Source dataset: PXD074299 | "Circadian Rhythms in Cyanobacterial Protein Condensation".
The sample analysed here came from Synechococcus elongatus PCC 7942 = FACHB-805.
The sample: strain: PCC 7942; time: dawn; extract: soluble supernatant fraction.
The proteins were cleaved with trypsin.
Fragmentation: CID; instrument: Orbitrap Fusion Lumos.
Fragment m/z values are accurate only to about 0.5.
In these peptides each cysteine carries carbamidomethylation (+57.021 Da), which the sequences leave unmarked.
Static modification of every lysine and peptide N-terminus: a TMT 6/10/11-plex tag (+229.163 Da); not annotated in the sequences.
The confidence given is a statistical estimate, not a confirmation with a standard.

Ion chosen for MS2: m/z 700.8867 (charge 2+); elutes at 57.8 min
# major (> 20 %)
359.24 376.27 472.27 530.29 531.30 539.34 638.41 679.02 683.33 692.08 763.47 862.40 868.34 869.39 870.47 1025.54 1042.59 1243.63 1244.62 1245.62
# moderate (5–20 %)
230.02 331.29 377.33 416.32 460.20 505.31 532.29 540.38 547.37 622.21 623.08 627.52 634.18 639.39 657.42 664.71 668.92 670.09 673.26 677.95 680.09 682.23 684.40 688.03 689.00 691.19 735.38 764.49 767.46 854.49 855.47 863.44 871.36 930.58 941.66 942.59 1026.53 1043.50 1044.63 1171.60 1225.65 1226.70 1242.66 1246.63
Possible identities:
1. ETSSEVYK, near certain, 99%
Modified residues: only the fixed ones; Formula: C56[13C]8H103N11[15N]2O21; Bond coverage: 7 of 7; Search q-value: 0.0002; Protein: UvrABC system protein A (uvrA, Q31PZ0); Position in protein: 437-444; Observed mass: 1399.759 Da; Stretches of unproven order: none
Annotated peaks:
* 331.29 = a1
* 359.24 = b1
* 376.27 = y1
* 377.33 = y1 isotope
* 460.20 = b2
* 539.34 = y2
* 540.38 = y2 isotope
* 547.37 = b3
* 638.41 = y3
* 639.39 = y3 isotope
* 692.08 = parent-H2O 2+
* 735.38 = a5
* 763.47 = b5
* 764.49 = b5 isotope
* 767.46 = y4
* 854.49 = y5
* 855.47 = y5 isotope
* 862.40 = b6
* 863.44 = b6 isotope
* 941.66 = y6
* 942.59 = y6 isotope
* 1025.54 = b7
* 1026.53 = b7 isotope
* 1042.59 = y7
* 1043.50 = y7 isotope